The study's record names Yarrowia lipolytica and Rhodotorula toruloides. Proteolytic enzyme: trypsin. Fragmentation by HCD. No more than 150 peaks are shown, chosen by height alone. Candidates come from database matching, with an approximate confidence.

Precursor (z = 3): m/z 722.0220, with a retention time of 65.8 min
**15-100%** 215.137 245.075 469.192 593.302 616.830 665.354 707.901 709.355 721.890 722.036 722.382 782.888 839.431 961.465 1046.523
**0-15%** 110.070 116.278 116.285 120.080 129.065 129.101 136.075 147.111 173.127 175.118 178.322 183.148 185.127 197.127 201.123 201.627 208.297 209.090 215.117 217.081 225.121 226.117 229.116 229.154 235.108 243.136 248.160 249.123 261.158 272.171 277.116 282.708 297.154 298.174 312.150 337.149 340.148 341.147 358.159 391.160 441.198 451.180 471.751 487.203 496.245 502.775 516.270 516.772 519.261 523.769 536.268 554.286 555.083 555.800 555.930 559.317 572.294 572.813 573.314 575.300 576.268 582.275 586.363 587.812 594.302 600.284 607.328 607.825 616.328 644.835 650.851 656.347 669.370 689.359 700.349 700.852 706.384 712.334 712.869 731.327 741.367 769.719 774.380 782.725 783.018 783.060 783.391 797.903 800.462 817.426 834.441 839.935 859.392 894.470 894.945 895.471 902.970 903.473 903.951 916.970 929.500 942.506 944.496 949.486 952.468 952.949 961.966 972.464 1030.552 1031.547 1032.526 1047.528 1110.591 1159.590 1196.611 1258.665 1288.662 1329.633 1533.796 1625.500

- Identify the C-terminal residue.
  Arginine, R.

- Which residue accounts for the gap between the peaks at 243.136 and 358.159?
  For a gap of 115.023, the match is aspartate (D), with residue mass 115.027.

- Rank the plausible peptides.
  EIDEIFENKPDQLPTYGR
Confidence: high

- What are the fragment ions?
  y1 +R = 175.12; y4 +TYG = 496.25; y5 +P = 593.30; y5(2+) = 297.15; y6 +L = 706.38; y7 +Q = 834.44; y9 +PD = 1046.52; y9(2+) = 523.77; y10(2+) +K = 587.81; y11 +N = 1288.66; y11(2+) = 644.84; y12(2+) +E = 709.36; y13(2+) +F = 782.89; y14(2+) +I = 839.43; y15(2+) +E = 903.95; y16(2+) +D = 961.47; b2 +EI = 243.14; b3 +D = 358.16; b4 +E = 487.20; b5 +I = 600.28; y2-NH3 = 215.12; y5-NH3 = 576.27; y6-NH3 = 689.36; y7-NH3 = 817.43; y12-H2O(2+) = 700.35; y13-NH3(2+) = 774.38; y15-H2O(2+) = 894.95; y16-H2O(2+) = 952.47; y16-NH3(2+) = 952.95; b2-H2O = 225.12; b3-H2O = 340.15; b4-H2O = 469.19; b5-H2O = 582.28; a2 = 215.14; a5 = 572.29; int ID-CO = 201.12; int DE-CO = 217.08; int ID = 229.12; int DE = 245.08; int FE-CO = 249.12; int IF = 261.16; int FE = 277.12; int FEN = 391.16; F immonium = 120.08; Y immonium = 136.08; y5 M+1 = 594.30; y12-H2O(2+) M+1 = 700.85; y13(2+) M+1 = 783.39; y14(2+) M+1 = 839.94; y16(2+) M+1 = 961.97; y9 M+1 = 1047.53

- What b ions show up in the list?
  b2, b3, b4 and b5.

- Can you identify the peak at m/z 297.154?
  m/z 297.154 is assigned as y5(2+), that is, the last 5 residues (PTYGR), charge 2+.